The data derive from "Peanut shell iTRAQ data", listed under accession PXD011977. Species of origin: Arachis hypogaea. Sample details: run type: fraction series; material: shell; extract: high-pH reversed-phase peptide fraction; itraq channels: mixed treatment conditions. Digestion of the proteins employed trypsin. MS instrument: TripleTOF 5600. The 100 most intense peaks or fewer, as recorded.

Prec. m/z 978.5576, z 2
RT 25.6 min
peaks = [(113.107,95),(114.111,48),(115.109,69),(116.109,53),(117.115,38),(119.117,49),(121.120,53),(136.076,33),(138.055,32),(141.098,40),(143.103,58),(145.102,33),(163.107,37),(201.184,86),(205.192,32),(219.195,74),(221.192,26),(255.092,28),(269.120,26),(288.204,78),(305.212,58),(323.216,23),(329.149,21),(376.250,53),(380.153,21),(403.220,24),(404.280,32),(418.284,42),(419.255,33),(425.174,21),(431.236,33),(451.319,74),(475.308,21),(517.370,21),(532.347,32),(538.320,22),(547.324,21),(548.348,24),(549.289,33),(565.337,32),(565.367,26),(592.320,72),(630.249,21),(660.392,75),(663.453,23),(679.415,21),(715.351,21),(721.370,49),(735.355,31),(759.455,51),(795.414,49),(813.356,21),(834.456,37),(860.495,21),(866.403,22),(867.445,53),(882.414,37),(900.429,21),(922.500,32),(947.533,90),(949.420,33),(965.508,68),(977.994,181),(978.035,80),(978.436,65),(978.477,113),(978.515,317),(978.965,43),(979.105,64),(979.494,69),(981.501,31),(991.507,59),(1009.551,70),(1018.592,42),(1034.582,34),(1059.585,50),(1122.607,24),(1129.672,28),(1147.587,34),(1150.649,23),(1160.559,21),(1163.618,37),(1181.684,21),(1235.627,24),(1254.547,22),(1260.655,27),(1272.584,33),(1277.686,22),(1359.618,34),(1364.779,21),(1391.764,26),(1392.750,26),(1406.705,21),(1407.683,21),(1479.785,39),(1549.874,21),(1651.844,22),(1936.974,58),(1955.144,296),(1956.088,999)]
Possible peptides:
* [iTRAQ8plex]-ATDEILSIEDNK[iTRAQ8plex] (confidence 0.90)
Modified residues: an iTRAQ 8-plex tag on the N-terminus and an iTRAQ 8-plex tag on K12
Elemental formula: C70[13C]14H142N20[15N]2O30
Mass error: +17.1 ppm
Share of listed intensity explained: 37%
Bonds covered: 9 of 11
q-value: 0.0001
Neutral mass: 1955.101 Da
Identified fragments: 1956.088 precursor+ | 113.107 reporter | 947.533 b_6+ | 451.319 y_1+ | 592.320 b_3+ | 1009.551 y_6+ | 115.109 reporter | 305.212 tag ion | 116.109 reporter | 121.120 reporter | 376.250 b_1+ | 119.117 reporter | 721.370 b_4+ | 114.111 reporter | 1479.785 y_10+ | 117.115 reporter | 834.456 b_5+ | 1034.582 b_7+ | 922.500 y_5+ | 565.367 y_2+ | 1364.779 y_9+